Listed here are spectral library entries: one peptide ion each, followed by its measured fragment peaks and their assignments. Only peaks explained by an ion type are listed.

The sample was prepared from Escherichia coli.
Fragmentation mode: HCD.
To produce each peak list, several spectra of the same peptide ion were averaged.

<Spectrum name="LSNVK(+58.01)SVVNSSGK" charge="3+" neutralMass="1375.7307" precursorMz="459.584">
<mass_to_charge>129.102 130.087 147.113 173.129 186.124 201.124 204.135 492.241 591.310 777.412</mass_to_charge>
<I>100 45 74 38 73 23 36 42 43 55</I>
<annotation>"y1-H2O" "y1-NH3" "y1" "a2" "y2-H2O" "b2" "y2" "y5" "y6" "y8"</annotation>
</Spectrum>
Posterior probability: 99%

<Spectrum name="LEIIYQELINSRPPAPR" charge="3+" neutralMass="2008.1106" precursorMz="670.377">
<mass_to_charge>102.055 136.076 215.139 537.314 560.832 625.354 689.384 770.915 827.458 883.999 948.523</mass_to_charge>
<I>11 60 45 14 11 18 33 100 63 45 10</I>
<annotation>"E immonium" "Y immonium" "a2" "y5" "y10++" "y11++" "y12++" "y13++" "y14++" "y15++" "y16++"</annotation>
</Spectrum>
Posterior probability: 99%